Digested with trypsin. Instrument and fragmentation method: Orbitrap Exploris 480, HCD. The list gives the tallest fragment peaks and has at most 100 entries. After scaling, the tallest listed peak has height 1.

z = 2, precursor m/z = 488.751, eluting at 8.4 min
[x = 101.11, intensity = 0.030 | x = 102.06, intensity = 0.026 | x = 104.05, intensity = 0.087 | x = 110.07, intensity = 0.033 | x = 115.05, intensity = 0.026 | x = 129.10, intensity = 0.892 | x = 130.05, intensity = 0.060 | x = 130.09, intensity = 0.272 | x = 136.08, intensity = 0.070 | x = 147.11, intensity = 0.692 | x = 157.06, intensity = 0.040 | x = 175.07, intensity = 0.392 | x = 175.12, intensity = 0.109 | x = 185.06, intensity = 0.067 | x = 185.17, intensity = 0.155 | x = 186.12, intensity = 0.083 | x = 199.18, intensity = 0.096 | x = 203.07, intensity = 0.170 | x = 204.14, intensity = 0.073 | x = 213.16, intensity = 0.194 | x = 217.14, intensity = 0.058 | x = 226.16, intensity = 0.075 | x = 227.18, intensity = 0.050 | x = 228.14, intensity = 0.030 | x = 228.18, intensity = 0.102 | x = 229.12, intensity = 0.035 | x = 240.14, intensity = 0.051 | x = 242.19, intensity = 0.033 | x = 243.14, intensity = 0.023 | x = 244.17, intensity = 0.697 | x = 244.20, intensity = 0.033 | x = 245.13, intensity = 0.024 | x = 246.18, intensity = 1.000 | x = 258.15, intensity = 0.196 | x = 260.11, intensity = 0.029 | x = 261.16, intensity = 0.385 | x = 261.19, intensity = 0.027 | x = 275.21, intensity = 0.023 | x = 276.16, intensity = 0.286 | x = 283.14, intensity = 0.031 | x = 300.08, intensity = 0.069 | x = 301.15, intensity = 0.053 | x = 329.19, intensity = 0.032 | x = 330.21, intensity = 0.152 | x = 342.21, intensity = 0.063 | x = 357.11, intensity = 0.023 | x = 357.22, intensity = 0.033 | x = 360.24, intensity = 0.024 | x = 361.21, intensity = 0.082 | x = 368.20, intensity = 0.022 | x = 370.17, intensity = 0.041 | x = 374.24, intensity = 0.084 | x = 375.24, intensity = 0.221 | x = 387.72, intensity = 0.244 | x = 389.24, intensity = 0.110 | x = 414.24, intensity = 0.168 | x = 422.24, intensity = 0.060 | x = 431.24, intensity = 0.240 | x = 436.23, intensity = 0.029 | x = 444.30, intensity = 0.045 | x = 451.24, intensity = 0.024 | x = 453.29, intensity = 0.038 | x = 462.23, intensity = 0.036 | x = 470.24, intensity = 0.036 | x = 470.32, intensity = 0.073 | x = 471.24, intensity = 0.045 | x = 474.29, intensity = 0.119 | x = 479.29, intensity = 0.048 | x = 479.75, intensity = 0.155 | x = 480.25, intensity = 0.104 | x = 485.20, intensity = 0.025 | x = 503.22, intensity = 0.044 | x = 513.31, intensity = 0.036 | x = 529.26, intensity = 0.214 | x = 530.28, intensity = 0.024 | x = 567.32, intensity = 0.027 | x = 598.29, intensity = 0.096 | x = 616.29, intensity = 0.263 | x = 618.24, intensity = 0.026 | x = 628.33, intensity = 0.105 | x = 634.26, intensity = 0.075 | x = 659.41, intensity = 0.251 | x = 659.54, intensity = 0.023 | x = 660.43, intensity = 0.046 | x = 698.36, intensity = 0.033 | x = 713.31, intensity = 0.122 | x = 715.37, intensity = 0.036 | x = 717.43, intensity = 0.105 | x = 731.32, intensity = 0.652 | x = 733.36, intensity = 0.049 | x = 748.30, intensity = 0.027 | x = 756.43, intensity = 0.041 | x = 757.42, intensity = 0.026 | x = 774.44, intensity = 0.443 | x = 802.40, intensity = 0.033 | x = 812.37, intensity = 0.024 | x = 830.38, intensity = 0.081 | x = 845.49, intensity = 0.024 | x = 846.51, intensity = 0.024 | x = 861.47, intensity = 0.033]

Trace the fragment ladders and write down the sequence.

The precursor at m/z 488.751 with charge 2+ has a neutral mass of 975.487 Da.

Reading the y ions from the C-terminus, with water plus a proton (19.018) as the start:
y1 147.11: +128.09 = K
y2 246.18: +99.07 = V
y3 361.21: +115.03 = D
y4 474.29: +113.08 = L/I
y6 659.41: +185.12 = a gap that may be G + K (this step gives no order)
y7 774.44: +115.03 = maybe D
y8 861.47: +87.03 = S
What is left from the last y ion to MH+: 115.02 = D

We read the b series from the N-terminus, starting from a proton (1.007):
b2 203.07: +202.06 = a gap that may be A + M, or C + V, or D + S (this step gives no order)
b ion 503.22: +300.15 = a gap (residues unknown)
b ion 616.29: +113.07 = L/I
b ion 731.32: +115.03 = D
b ion 830.38: +99.06 = V
Subtract the last b ion from the whole peptide (MH+, less water): 128.10 = K

Together the steps give DS<gap 115.03><gap 185.12>LDVK, with each open stretch written as its mass. L stands for leucine or isoleucine, which have the same mass.

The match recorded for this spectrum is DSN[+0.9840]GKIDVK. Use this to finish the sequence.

115.03: N[+0.9840], 115.027 by calculation
185.12: GK, 185.116 by calculation
Its calculated mass is 975.487 Da, and the precursor gives 975.487.

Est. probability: 99%
Fragment ions:
101.11  K immonium
129.10  y1-H2O+
130.09  y1-NH3+
147.11  y1+
175.07  a2+
185.06  b2-H2O+
186.12  int(GK)
203.07  b2+
229.12  int(ID)
242.19  int(KI)
246.18  y2+
300.08  b3-H2O+
301.15  int(N[+0.9840]GK)
330.21  y6++
357.11  b4-H2O+
361.21  y3+
387.72  y7++
414.24  int(N[+0.9840]GKI)
422.24  y8-H2O++
431.24  y8++
474.29  y4+
479.75  precursor-H2O++
480.25  precursor-NH3++
485.20  b5-H2O+
503.22  b5+
598.29  b6-H2O+
616.29  b6+
659.41  y6+
713.31  b7-H2O+
731.32  b7+
756.43  y7-H2O+
757.42  y7-NH3+
774.44  y7+
802.40  a8+
812.37  b8-H2O+
830.38  b8+
861.47  y8+